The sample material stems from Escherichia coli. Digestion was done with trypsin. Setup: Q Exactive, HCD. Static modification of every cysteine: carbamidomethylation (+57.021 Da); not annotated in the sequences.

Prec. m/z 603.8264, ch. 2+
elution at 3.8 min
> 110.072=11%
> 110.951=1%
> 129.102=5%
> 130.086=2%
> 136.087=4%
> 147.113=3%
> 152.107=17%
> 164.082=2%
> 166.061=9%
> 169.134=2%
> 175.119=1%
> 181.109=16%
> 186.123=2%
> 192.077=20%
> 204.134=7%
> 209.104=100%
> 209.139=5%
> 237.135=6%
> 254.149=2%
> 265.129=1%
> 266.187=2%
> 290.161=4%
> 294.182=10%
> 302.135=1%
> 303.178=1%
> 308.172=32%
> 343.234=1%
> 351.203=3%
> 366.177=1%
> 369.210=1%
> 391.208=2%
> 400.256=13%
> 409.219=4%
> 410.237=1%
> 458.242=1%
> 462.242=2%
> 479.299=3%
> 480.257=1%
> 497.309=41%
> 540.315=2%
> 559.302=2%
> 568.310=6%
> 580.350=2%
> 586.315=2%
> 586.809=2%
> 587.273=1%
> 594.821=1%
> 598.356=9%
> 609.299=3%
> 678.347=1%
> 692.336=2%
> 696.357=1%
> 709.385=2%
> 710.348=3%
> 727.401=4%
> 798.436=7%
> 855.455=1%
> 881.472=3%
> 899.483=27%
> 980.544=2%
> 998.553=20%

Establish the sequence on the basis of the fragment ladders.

The neutral mass is 1205.638 Da for the 2+ precursor at m/z 603.8264.

y series, C-terminal residue first, counted from water plus a proton (19.018):
y1 147.113: +128.095 = K
y2 204.134: +57.021 = G
y? 400.256: +196.122 = possibly P + V (order not shown)
y? 497.309: +97.053 = P
y? 598.356: +101.047 = T
y? 727.401: +129.045 = E
y? 798.436: +71.035 = A
y? 899.483: +101.047 = T
y? 998.553: +99.070 = V
How far from the last y ion to MH+? 208.09 = possibly A + H (order not shown)

For the b series, read from the N-terminus and start from a proton (1.007):
b2 209.104: +208.097 = possibly A + H (order not shown)
b3 308.172: +99.068 = V
b4 409.219: +101.047 = T
b5 480.257: +71.038 = A
b6 609.299: +129.042 = E
b7 710.348: +101.049 = T

That gives <208.097>VTAETP<196.122>GK; these steps do not settle the rest.

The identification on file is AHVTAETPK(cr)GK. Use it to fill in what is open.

- AH: calculated 208.096, observed 208.097
- K(cr): calculated 196.121, observed 196.122
Total: 1205.640 Da calculated, 1205.638 Da from the precursor.

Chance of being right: 0.99
Annotated peaks:
110.072,immonium H
129.102,y1-H2O
130.086,y1-NH3
147.113,y1
181.109,a2
186.123,y2-H2O
204.134,y2
209.104,b2
209.139,int(HV-CO)
237.135,int(HV)
254.149,int(K(cr)G)
266.187,int(PK(cr)-CO)
290.161,b3-H2O
294.182,int(PK(cr))
302.135,int(TAE)
308.172,b3
351.203,int(PK(cr)G)
391.208,b4-H2O
400.256,y3
409.219,b4
462.242,b5-H2O
479.299,y4-H2O
480.257,b5
497.309,y4
559.302,y10-H2O++
568.310,y10++
580.350,y5-H2O
594.821,prec-H2O++
598.356,y5
609.299,b6
692.336,b7-H2O
709.385,y6-H2O
710.348,b7
727.401,y6
798.436,y7
881.472,y8-H2O
899.483,y8
980.544,y9-H2O
998.553,y9